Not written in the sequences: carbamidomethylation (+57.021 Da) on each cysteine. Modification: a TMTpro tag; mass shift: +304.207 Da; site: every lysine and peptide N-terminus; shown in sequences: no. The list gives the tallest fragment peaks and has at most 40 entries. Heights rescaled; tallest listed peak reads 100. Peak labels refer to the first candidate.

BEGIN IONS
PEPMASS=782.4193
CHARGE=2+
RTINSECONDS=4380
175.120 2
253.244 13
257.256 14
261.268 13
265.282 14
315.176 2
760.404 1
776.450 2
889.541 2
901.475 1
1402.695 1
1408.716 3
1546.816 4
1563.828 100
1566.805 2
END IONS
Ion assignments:
175.120 → y1
776.450 → b4
889.541 → b5
901.475 → y7
1563.828 → precursor
Possible sequences:
- TQELLQEENR (confidence 90%)
Modifications: only the fixed ones | Formula: C59[13C]7H111N17[15N]2O24 | Theoretical neutral mass: 1562.8225 Da | Error: +1.0 ppm | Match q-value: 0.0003

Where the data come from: Derived from Cricetulus griseus. Sample conditions: run type: fraction series; strain: CHO-K1 GS; material: cells; extract: tryptic peptides, high pH reversed-phase fraction; fraction: fraction 1. The protein sample was treated with trypsin for digestion. Spectra from timsTOF Pro.